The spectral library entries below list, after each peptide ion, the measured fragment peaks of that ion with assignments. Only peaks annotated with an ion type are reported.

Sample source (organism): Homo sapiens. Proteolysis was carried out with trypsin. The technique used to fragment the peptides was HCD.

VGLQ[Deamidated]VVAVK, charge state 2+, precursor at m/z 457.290
(814.502, 999) y8
(644.397, 531) y6
(515.355, 319) y5
(399.223, 245) b4
(757.481, 243) y7
(317.218, 220) y3
(416.286, 202) y4
(157.097, 166) b2
(270.181, 148) b3
(498.293, 126) b5
(147.113, 115) y1
(300.155, 109) int. GLQ[Deamidated]
(243.133, 98) int. LQ[Deamidated]
(246.181, 98) y2
(129.102, 91) a2
(143.118, 88) int. GL-CO
(171.112, 86) int. GL
(668.397, 80) b7
(215.139, 72) int. LQ[Deamidated]-CO
(342.202, 52) int. LQ[Deamidated]V
(328.186, 49) int. Q[Deamidated]VV
(381.214, 49) b4-H2O
(371.231, 47) a4
(130.086, 46) y1-NH3
(229.117, 39) int. Q[Deamidated]V
(379.248, 31) y7++
How sure: 0.99

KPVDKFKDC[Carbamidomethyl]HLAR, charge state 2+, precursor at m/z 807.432
(743.385, 999) y12++
(798.422, 814) precursor-H2O++
(656.330, 475) y5
(1289.644, 419) y10
(440.248, 387) b4
(1174.604, 378) y9
(771.355, 216) y6
(1046.520, 175) y8
(899.450, 173) y7
(307.209, 167) b3-H2O
(587.808, 117) y9++
(175.118, 92) y1
How sure: 0.99

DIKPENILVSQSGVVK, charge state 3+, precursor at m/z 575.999
(803.462, 999) y8
(704.394, 980) y7
(810.436, 728) b7
(697.350, 635) b6
(916.547, 229) y9
(489.304, 226) y5
(923.520, 183) b8
(680.325, 158) b6-NH3
(617.363, 142) y6
(129.103, 139) y1-H2O
(454.230, 131) int. PENI
(201.124, 122) a2
(793.411, 114) b7-NH3
(246.181, 106) y2
(341.144, 87) int. PEN
(600.338, 75) y6-NH3
(244.129, 71) int. SGV
(147.113, 69) y1
(216.098, 67) int. SQ
(185.165, 67) int. LV-CO
(405.723, 59) b7++
(349.180, 59) b6++
(567.315, 59) int. PENIL
(469.243, 52) int. KPEN
(906.495, 47) b8-NH3
(792.427, 44) b7-H2O
(785.450, 44) y8-H2O
(229.119, 41) b2
(213.160, 39) int. LV
How sure: 0.99

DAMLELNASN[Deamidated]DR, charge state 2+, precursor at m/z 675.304
(290.146, 999) y2
(104.053, 990) immonium M
(318.113, 764) b3
(919.415, 694) y8
(790.372, 566) y7
(677.284, 561) y6
(187.072, 526) b2
(175.119, 423) y1
(1032.500, 338) y9
(159.077, 252) a2
(217.138, 240) int. ML-CO
(563.242, 237) y5
(243.134, 230) int. LE
(492.203, 221) y4
(431.196, 171) b4
(405.173, 156) y3
(245.132, 145) int. ML
(901.401, 114) y8-H2O
(560.242, 90) b5
(374.173, 87) int. MLE
(215.139, 81) int. LE-CO
How sure: 0.99